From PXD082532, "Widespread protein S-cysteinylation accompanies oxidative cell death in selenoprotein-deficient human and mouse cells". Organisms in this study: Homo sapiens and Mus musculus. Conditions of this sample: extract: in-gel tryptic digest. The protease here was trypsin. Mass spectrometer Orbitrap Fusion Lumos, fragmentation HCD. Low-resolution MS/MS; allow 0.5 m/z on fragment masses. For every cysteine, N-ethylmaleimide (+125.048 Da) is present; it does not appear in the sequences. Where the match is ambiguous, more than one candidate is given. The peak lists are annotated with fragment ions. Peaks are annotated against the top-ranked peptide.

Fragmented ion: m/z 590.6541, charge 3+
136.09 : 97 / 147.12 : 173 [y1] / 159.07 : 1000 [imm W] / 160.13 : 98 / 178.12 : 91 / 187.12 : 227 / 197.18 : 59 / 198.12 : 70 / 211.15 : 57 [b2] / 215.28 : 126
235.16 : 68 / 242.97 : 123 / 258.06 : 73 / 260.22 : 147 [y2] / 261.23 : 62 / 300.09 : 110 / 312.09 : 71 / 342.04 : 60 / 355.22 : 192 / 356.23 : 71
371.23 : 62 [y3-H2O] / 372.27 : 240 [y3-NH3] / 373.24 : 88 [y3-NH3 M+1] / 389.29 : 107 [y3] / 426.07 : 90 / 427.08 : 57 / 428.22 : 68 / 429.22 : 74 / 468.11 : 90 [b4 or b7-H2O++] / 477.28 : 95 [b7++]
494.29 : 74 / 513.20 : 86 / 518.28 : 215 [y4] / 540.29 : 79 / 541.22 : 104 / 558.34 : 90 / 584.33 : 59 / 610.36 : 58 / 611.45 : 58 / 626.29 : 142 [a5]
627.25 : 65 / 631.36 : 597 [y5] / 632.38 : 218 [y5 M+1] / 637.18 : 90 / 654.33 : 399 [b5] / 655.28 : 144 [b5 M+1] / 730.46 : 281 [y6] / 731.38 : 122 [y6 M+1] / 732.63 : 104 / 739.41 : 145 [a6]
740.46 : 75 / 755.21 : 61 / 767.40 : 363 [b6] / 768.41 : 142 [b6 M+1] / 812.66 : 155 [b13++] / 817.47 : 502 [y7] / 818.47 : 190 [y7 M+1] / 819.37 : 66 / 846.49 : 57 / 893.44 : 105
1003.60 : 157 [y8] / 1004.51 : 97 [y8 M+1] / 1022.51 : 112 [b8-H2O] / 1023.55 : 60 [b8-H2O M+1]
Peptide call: LPEQWLWSVLEEIK
P(correct): 99%
Modified residues: none
Monoisotopic mass: 1768.9400 Da
Intensity explained: 66%
Bond coverage: 10 of 13
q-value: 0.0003
Protein match: tRNA (32-2'-O)-methyltransferase regulator THADA (THADA, Q6YHU6)
Measured neutral mass: 1768.940 Da